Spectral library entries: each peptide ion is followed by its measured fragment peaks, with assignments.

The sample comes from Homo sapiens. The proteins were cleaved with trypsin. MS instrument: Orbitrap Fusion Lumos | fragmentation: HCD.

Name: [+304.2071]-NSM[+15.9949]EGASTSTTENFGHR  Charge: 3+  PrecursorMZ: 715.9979
153.066 2
171.076 3
175.119 6 y1
178.403 2
178.409 100
286.161 3
309.647 2
318.161 6
327.166 3
369.199 5 y3
383.174 4
388.199 3
391.688 9
419.258 4 b1
420.198 11
488.280 3 b2-18
506.289 10 b2
589.328 3 b3-64
613.281 2 y5-17
630.309 5 y5
653.325 7 b3
759.352 6 y6
782.366 3 b4
839.389 4 b5
846.433 3
860.400 9 y7
910.426 8 b6
929.634 2
961.447 9 y8
997.454 3 b7
1031.462 2 y9-17
1048.479 14 y9
1149.525 6 y10
1150.530 7 y10 13C
1201.538 3
1236.559 10 y11
1307.599 3 y12
1695.158 2
1822.138 7
1886.690 3
Estimated confidence: 99%

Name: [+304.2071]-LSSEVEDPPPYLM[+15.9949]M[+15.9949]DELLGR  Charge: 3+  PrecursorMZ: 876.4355
178.405 100
178.412 57
232.140 6 y2
376.252 29
418.299 10 b1
458.309 4 y4
505.330 6 b2
587.350 5 y5
592.361 5 b3
649.399 4
653.329 6
669.857 10
670.357 11
677.395 5
701.855 19 y12-64(2+)
718.883 4
721.405 39 b4
733.854 15 y12(2+)
748.431 11
750.382 16 y13-64(2+)
765.456 9
782.379 9 y13(2+)
782.883 17
820.473 13 b5
848.494 7
932.448 6 y8-64
949.518 10 b6
1046.533 7 b7-18
1064.543 57 b7
1241.651 9
1242.653 11
1305.651 13 y11-64
1338.703 7
1339.706 11
1369.652 6 y11
1370.650 8 y11 13C
1402.703 10 y12-64
1467.704 4
1500.759 6 b11-18
1821.948 5
Estimated confidence: 99%